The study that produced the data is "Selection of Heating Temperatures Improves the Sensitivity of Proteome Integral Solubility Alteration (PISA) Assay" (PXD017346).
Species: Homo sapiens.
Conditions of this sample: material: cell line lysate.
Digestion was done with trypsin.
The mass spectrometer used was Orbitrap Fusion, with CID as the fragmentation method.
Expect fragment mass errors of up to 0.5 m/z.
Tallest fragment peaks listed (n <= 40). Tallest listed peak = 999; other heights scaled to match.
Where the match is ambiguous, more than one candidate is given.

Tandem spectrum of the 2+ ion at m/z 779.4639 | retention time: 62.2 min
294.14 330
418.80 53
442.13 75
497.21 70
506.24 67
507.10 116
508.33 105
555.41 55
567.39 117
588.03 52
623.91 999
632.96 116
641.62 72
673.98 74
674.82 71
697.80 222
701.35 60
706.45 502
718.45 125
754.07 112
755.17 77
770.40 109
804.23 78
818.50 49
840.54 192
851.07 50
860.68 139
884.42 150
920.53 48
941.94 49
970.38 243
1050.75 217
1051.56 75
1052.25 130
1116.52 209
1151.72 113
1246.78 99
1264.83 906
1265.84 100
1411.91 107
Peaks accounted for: 294.14 is y2, 508.33 is y4, 718.45 is y6, 1116.52 is y10, 555.41 is b3, 840.54 is b6, 1050.75 is b8, 1151.72 is b9, 1264.83 is b10, 1411.91 is b11, 701.35 is y6-NH3, 920.53 is b7-NH3, 1246.78 is b10-H2O, 641.62 is a4, 770.40 is precursor-H2O(2+), 1051.56 is b8 iso1, 1265.84 is b10 iso1
Leading candidate: (+229.16)-LVINGNPITIFQ
Conf.: 0.99
Monoisotopic mass: 1556.9129 Da; Intensity explained: 45%; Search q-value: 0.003; Protein's organism: Homo sapiens; Measured neutral mass: 1556.913 Da; Termini: one end was not made by the enzyme